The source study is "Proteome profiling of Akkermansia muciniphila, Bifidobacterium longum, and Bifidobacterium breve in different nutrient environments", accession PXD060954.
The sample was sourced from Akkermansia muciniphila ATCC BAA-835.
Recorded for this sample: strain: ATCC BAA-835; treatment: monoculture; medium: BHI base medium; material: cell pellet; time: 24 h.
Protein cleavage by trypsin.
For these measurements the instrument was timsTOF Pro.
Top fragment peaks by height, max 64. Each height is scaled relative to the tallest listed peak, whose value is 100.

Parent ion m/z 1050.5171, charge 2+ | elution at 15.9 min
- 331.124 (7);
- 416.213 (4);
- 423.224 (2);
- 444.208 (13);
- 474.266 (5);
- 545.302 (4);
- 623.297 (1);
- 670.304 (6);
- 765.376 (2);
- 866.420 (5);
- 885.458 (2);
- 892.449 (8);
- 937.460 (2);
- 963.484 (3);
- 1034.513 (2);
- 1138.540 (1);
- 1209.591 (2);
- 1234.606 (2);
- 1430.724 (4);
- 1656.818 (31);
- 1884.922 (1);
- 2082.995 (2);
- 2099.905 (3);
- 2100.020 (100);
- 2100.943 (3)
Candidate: SQDIPEPVAEAAPSYAPTTR (confidence 0.99)
Monoisotopic mass: 2099.0171 Da
Matched intensity: 93%
Cleavages seen: 11 of 19
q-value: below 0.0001
Protein match: Polymer-forming cytoskeletal protein (Amuc_1454, B2UL03)
Protein positions: 29-48
Taxon: Akkermansia muciniphila
Observed mass: 2099.020 Da
Order not fixed by the main ion series: S1-Q2, P5-E6, P7-V8, P13-Y15, P17-R20
Labelled peaks:
- 331.124 (7) = b3;
- 416.213 (4) = a4;
- 423.224 (2) = internal PEPV;
- 444.208 (13) = b4;
- 474.266 (5) = y4;
- 545.302 (4) = y5;
- 623.297 (1) = unknown;
- 670.304 (6) = b6;
- 765.376 (2) = unknown;
- 866.420 (5) = b8;
- 885.458 (2) = y17(2+);
- 892.449 (8) = y8;
- 937.460 (2) = b9;
- 963.484 (3) = y9;
- 1034.513 (2) = y10;
- 1138.540 (1) = unknown;
- 1209.591 (2) = unknown;
- 1234.606 (2) = y12;
- 1430.724 (4) = y14;
- 1656.818 (31) = y16;
- 1884.922 (1) = y18;
- 2082.995 (2) = unknown;
- 2099.905 (3) = unknown;
- 2100.020 (100) = precursor;
- 2100.943 (3) = unknown